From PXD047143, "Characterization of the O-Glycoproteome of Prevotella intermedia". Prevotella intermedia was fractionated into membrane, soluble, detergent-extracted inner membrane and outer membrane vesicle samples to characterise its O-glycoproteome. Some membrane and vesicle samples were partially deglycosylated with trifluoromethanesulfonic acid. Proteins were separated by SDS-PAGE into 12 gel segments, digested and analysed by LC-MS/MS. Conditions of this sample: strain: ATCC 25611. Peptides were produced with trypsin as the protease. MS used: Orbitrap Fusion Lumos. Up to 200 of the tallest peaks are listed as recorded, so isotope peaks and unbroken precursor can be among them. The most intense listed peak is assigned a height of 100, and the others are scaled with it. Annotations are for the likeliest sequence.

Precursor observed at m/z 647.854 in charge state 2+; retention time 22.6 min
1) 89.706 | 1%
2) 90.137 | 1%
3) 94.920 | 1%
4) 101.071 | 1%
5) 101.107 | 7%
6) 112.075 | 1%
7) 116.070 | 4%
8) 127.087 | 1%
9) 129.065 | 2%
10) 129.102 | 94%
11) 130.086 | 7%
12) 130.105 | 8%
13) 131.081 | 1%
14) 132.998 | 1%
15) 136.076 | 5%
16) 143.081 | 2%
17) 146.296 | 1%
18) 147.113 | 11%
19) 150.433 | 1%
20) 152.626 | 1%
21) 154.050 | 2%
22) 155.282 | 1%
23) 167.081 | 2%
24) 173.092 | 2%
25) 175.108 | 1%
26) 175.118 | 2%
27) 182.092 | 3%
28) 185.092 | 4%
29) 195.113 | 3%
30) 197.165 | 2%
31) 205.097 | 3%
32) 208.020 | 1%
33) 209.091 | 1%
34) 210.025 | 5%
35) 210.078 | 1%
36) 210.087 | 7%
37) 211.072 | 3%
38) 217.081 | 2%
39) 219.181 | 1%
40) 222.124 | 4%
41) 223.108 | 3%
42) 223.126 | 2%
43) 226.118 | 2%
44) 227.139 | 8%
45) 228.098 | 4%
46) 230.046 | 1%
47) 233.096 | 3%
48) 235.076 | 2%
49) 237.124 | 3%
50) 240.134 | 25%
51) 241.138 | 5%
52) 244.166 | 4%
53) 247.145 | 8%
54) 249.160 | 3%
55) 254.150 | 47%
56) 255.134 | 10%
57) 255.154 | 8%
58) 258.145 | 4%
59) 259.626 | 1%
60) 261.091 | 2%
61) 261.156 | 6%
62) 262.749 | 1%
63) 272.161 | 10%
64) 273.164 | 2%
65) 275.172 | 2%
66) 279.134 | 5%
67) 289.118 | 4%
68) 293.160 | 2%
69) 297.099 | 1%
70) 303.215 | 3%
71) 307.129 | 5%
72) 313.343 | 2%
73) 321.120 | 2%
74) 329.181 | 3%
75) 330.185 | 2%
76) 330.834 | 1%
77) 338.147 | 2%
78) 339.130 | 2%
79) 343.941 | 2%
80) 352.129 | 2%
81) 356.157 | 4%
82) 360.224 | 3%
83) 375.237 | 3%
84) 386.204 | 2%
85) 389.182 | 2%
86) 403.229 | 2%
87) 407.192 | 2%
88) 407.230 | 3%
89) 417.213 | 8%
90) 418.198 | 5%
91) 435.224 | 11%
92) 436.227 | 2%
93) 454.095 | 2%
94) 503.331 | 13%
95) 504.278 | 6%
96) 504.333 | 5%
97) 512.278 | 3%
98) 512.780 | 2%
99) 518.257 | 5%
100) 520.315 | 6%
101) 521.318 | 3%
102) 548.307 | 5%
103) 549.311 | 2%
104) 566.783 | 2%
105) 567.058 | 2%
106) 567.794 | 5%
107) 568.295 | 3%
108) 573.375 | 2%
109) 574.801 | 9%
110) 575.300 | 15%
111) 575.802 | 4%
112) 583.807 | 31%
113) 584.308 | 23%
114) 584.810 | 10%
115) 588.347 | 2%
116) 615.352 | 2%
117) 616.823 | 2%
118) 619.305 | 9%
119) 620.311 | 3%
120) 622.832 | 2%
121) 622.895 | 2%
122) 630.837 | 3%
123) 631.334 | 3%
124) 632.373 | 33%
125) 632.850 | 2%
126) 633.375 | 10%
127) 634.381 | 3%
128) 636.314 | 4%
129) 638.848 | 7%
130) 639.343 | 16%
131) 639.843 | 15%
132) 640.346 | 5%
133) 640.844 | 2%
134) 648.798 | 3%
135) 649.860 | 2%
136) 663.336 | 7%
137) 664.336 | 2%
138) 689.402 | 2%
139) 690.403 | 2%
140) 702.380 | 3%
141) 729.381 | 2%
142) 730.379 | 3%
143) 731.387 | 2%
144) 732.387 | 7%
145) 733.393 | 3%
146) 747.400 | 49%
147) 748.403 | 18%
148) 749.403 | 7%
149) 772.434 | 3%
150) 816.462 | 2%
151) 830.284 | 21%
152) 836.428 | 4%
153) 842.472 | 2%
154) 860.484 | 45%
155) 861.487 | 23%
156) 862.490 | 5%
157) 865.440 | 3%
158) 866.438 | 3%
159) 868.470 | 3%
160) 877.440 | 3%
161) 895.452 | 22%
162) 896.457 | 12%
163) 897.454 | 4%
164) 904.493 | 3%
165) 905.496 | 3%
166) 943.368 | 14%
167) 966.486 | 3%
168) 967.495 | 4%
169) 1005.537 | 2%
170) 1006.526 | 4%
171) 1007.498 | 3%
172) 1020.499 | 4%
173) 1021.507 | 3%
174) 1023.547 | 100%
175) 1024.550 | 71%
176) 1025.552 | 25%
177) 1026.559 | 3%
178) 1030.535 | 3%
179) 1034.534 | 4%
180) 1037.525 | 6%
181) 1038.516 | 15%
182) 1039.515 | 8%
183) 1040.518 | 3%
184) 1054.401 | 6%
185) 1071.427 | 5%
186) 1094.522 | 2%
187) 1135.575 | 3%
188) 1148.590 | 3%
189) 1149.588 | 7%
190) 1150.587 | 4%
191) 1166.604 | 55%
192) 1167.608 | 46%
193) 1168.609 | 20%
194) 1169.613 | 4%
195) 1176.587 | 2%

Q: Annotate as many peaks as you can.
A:
- a1, 101.107
- y1-H2O, 129.102
- y1-NH3, 130.086
- y1-H2O 13C, 130.105
- immonium Y, 136.076
- y1, 147.113
- int ES, 217.081
- a2, 244.166
- b2-H2O, 254.150
- b2-NH3, 255.134
- b2-H2O 13C, 255.154
- b2, 272.161
- b2 13C, 273.164
- int E[+14.0157]Y-CO, 279.134
- int E[+14.0157]Y-H2O, 289.118
- y2, 303.215
- int E[+14.0157]Y, 307.129
- a3, 407.230
- b3-H2O, 417.213
- b3-NH3, 418.198
- b3, 435.224
- b3 13C, 436.227
- y4, 503.331
- y4 13C, 504.333
- y8++, 512.278
- y8++ 13C, 512.780
- a4, 520.315
- a4 13C, 521.318
- b4, 548.307
- b4 13C, 549.311
- b9++, 574.801
- y9++, 583.807
- y9++ 13C, 584.308
- y9++ 13C2, 584.810
- y5-NH3, 615.352
- y5, 632.373
- y5 13C, 633.375
- y5 13C2, 634.381
- precursor-H2O++, 638.848
- precursor-NH3++, 639.343
- precursor-NH3++ 13C, 639.843
- precursor-NH3++ 13C2, 640.346
- precursor-NH3++ 13C3, 640.844
- b5, 663.336
- b5 13C, 664.336
- y6-NH3, 730.379
- y6-NH3 13C, 731.387
- y6, 747.400
- y6 13C, 748.403
- y6 13C2, 749.403
- y7-H2O, 842.472
- y7, 860.484
- y7 13C, 861.487
- y7 13C2, 862.490
- y8-H2O, 1005.537
- y8-NH3, 1006.526
- y8, 1023.547
- y8 13C, 1024.550
- y8 13C2, 1025.552
- y8 13C3, 1026.559
- b9, 1148.590
- y9-NH3, 1149.588
- y9-NH3 13C, 1150.587
- y9, 1166.604
- y9 13C, 1167.608
- y9 13C2, 1168.609
- y9 13C3, 1169.613

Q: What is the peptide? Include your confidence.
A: {"KE[+14.0157]YIDESLRK": 0.90}

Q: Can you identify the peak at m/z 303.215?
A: You are looking at y2 at m/z 303.215, which corresponds to the last 2 residues (RK), charge 1+.

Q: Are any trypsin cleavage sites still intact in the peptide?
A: 2 in total, after K1 and R9.

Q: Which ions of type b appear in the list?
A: b2, b3, b4, b5 and b9.

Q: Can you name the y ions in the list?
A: y1, y2, y4, y5, y6, y7, y8 and y9.